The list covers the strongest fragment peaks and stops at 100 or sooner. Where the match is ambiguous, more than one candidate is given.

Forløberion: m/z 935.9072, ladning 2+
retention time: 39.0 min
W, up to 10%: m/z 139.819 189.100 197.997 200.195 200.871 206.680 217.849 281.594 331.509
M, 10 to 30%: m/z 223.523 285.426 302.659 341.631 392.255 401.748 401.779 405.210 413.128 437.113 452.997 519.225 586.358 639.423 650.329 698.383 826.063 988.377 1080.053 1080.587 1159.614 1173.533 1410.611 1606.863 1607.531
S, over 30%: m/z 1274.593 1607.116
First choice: EDNTHTSEFYELNGSK
Estimated confidence: tentative
Other possibilities: -
Precursor neutral mass: 1869.800 Da
What each peak is:
- y11, 1274.593
- y10, 1173.533
- y4, 405.210

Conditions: The sample was obtained from Schistosoma mansoni. For digestion, trypsin was used. Instrument: Q Exactive HF.